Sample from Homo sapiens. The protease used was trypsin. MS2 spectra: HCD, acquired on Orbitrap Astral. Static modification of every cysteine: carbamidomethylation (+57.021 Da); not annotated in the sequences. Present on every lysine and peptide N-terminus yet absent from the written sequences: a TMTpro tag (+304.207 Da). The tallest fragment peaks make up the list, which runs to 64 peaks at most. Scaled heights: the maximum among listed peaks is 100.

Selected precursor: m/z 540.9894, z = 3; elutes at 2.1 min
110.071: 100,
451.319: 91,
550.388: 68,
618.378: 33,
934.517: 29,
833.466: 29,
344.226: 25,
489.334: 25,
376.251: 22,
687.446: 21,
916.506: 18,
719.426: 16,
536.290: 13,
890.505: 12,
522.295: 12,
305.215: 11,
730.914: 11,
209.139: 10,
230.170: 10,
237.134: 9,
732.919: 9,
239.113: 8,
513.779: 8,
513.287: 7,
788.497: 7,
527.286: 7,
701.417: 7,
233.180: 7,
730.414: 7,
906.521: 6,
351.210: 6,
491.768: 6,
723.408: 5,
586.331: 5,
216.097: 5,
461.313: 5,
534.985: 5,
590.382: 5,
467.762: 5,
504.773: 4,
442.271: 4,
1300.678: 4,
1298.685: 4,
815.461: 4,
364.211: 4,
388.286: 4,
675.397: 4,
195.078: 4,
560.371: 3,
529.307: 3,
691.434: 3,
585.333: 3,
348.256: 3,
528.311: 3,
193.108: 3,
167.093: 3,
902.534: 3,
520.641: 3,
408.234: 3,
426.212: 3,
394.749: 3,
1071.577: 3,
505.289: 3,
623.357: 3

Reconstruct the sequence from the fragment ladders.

With a charge of 3+, the precursor at m/z 540.9894 amounts to 1619.946 Da as a neutral molecule.

Series: y; read from: C-terminus; start: water plus a proton (19.018):
y1 451.319: +432.301 = K(+304.21)
y2 550.388: +99.069 = V
y3 687.446: +137.058 = H
y4 788.497: +101.051 = T
y5 902.534: +114.037 = N
How far from the last y ion to MH+? 718.42 = an unread stretch

The b ladder begins at 1.007 (a proton) and is read from the N-terminus:
b1 376.251: +375.244 = A with the terminal +304.21
b2 489.334: +113.083 = L/I
b3 618.378: +129.044 = E
b4 719.426: +101.048 = T
b5 833.466: +114.040 = N
b6 934.517: +101.051 = T
b7 1071.577: +137.060 = H
End of the b ladder to MH+ - H2O: 531.37 = possibly K(+304.21) + V

Peptide matched to the spectrum: ALETNTHVK, computed mass 1619.949 Da. Note that the steps do not separate L from I.

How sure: confident, 99%
Peaks accounted for: y1 (451.319); y2 (550.388); y3 (687.446); y3^2 (344.226); y4 (788.497); y4^2 (394.749); y5 (902.534); y8^2 (623.357); b1 (376.251); b2 (489.334); b3 (618.378); b4 (719.426); b5 (833.466); b6 (934.517); b7 (1071.577); b7^2 (536.290); b4-H2O (701.417); b5-H2O (815.461); b6-H2O (916.506); b7-H2O^2 (527.286); a1 (348.256); a3 (590.382); a4 (691.434); a6 (906.521); p-H2O^3 (534.985); int(HV-CO) (209.139); int(TN) (216.097); int(HV) (237.134); int(TH) (239.113); Imm-H (110.071); tag ion (305.215)